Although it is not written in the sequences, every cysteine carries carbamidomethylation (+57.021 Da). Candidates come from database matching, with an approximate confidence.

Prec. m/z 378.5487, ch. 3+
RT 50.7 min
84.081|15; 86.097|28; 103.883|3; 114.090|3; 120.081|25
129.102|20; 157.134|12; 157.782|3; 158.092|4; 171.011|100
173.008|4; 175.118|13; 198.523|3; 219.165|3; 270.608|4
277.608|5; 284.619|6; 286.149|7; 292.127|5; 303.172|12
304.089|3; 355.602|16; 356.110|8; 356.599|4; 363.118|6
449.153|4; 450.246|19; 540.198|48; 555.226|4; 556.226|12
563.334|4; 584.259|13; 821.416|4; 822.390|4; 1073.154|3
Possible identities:
- AIKEELFQR - 0.99
Modifications: none; Elemental formula: C51H84N14O15; Theoretical neutral mass: 1132.6241 Da; Share of listed intensity explained: 34%; Backbone bonds with an ion: 5 of 8; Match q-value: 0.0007; Protein match: Protein translocase subunit SecA 1 (secA1, Q97PD6); Location: 681-689; Protein's organism: Streptococcus pneumoniae; Measured neutral mass: 1132.624 Da; Order taken from the database: A1-K3
Marked peaks:
* 84.081 = imm. K-NH3
* 86.097 = imm. L/I
* 120.081 = imm. F
* 157.134 = a(2)
* 158.092 = y(1)-NH3
* 175.118 = y(1)
* 286.149 = y(2)-NH3
* 303.172 = y(2)
* 450.246 = y(3)
* 563.334 = y(4)
* 821.416 = y(6)

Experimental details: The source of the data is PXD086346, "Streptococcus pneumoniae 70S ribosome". In terms of species, the sample is from Streptococcus pneumoniae TIGR4. Sample details: strain: TIGR4; material: purified 70S ribosome; extract: in-gel trypsin digest, three gel slices. The protease here was trypsin. Instrument for these spectra: Q Exactive HF.